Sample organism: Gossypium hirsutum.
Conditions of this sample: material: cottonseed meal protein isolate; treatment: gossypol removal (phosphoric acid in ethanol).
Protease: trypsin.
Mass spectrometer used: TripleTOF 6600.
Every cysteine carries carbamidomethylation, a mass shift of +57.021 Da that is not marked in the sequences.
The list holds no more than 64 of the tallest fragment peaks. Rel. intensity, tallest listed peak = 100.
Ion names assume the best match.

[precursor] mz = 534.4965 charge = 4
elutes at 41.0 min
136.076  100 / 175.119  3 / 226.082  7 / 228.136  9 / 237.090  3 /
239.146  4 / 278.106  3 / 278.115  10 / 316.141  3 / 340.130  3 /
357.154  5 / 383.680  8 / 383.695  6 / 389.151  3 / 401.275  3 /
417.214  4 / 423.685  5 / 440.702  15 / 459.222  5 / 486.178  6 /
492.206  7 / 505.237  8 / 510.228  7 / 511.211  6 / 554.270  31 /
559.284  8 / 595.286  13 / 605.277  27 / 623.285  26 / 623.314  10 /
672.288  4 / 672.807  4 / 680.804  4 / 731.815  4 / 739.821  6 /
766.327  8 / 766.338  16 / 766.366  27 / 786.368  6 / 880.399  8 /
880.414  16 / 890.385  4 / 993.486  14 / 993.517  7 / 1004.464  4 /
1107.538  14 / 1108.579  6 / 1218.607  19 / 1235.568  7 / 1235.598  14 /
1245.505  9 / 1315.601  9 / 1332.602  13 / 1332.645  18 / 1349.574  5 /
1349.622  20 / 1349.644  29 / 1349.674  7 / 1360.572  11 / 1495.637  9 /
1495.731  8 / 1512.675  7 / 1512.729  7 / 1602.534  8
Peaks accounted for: {"imm(Y)": 136.076, "y1": 175.119, "a3": 278.115, "y6++": 383.680, "y3": 417.214, "y7++": 440.702, "y4": 554.270, "b6-CH4SO": 559.284, "a6": 595.286, "b6-H2O": 605.277, "b6": 623.285, "y6": 766.366, "y7": 880.399, "y8": 993.486, "y9": 1107.538, "y10": 1235.598, "y11-NH3": 1332.602, "y11": 1349.622, "y12": 1512.675}
Best candidate: M[+15.9949]TGFGLYNQNINPDHNQR 99%
PTMs: oxidation on M1
Calculated mass: 2133.9650 Da
Mass error: -3.8 ppm
Matched intensity: 52%
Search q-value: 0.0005
Precursor neutral mass: 2133.957 Da